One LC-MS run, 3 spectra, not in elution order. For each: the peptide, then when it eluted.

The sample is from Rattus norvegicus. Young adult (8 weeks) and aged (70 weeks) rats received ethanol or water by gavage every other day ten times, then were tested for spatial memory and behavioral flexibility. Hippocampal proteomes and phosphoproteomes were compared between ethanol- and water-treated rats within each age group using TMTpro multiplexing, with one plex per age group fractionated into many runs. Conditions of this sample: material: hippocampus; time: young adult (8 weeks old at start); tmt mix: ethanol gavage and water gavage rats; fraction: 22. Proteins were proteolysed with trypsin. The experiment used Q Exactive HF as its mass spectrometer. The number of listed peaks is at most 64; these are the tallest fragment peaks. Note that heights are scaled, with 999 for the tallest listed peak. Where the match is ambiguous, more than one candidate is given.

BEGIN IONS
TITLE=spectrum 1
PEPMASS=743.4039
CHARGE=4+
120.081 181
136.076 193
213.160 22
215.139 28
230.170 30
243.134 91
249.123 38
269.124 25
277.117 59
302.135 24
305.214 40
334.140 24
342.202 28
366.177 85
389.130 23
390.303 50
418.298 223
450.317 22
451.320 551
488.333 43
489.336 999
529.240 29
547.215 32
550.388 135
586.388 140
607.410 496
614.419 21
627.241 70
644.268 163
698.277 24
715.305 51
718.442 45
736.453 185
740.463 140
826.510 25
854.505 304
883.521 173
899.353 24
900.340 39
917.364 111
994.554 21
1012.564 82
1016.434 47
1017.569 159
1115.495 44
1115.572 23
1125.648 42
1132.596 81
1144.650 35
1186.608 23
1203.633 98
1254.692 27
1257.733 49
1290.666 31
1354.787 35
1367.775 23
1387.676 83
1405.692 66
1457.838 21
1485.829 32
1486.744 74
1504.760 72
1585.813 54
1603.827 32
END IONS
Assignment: [TMTpro]-IAPPGNYDASDVVLELEFEGVK[TMTpro] (0.99)
Assigned peaks: Imm-F 120.081, Imm-Y 136.076, int(VL) 213.160, int(LE-CO) 215.139, int(LE) 243.134, int(EF-CO) 249.123, int(PGN) 269.124, int(EF) 277.117, int(SDV) 302.135, intact tag 305.214, int(FEG) 334.140, int(VLE) 342.202, int(PPGN) 366.177, int(DASD) 389.130, a1 390.303, b1 418.298, y1 451.320, b2 489.336, int(PPGNY) 529.240, int(PGNYD) 547.215, y2 550.388, b3 586.388, y3 607.410, int(PPGNYD) 644.268, y4-H2O 718.442, y4 736.453, b5 740.463, a6 826.510, b6 854.505, y5 883.521, y6-H2O 994.554, y6 1012.564, b7 1017.569, b8-NH3 1115.572, y7 1125.648, b8 1132.596, b9-NH3 1186.608, b9 1203.633, y8 1254.692, b10 1290.666, y9 1367.775, b11-H2O 1387.676, b11 1405.692, b12-H2O 1486.744, b12 1504.760, b13-H2O 1585.813, b13 1603.827
Elution time: 99.2 minutes

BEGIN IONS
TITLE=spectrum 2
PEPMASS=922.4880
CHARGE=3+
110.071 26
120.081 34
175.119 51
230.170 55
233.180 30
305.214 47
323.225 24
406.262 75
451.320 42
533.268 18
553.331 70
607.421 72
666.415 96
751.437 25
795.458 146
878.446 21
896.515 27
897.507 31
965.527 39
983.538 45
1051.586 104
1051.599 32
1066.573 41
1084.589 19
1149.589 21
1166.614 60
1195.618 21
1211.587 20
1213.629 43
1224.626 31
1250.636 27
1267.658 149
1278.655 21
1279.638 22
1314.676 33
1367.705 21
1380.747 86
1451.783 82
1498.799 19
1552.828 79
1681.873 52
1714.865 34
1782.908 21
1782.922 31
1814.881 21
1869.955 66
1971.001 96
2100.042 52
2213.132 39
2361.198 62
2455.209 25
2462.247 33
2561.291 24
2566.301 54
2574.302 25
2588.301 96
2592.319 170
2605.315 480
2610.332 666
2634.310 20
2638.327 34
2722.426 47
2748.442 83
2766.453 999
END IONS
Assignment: [TMTpro]-TFLETSTETALTN[Deamidated]EWEK[TMTpro]R (0.99)
Assigned peaks: Imm-F 120.081, y1 175.119, intact tag 305.214, b1 406.262, b2 553.331, y2 607.421, b3 666.415, b4 795.458, b6-H2O 965.527, b6 983.538, y5 1051.586, b7-H2O 1066.573, b7 1084.589, y6-NH3 1149.589, y6 1166.614, b8-H2O 1195.618, b8 1213.629, y7-NH3 1250.636, y7 1267.658, b9 1314.676, b10-H2O 1367.705, y8 1380.747, y9 1451.783, b11 1498.799, y10 1552.828, y11 1681.873, b13 1714.865, y12 1782.922, y13 1869.955, y14 1971.001, y15 2100.042, y16 2213.132, b17-NH3 2574.302
Elution time: 78.8 minutes

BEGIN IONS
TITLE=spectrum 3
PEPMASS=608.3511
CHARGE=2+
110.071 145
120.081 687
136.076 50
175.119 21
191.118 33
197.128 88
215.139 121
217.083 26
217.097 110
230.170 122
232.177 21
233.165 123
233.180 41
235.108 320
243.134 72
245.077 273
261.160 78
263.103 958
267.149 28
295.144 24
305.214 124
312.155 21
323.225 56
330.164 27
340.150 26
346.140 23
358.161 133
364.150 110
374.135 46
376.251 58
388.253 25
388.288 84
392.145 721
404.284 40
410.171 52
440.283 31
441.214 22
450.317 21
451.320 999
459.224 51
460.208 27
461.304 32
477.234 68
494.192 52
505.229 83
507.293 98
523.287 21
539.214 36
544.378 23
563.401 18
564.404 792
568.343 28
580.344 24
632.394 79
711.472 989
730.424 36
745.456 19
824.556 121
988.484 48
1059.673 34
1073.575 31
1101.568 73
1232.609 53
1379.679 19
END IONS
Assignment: FDEIFLK[TMTpro] (0.95)
Assigned peaks: Imm-F 120.081, int(EI-CO) 215.139, int(DE-CO) 217.083, int(IF-CO) 233.165, a2 235.108, int(EI) 243.134, int(DE) 245.077, int(IF) 261.160, b2 263.103, intact tag 305.214, int(DEI-H2O) 340.150, int(DEI) 358.161, a3 364.150, b3-H2O 374.135, b3 392.145, y1 451.320, a4 477.234, b4 505.229, y2 564.404, y3 711.472, y4 824.556
Elution time: 72.7 minutes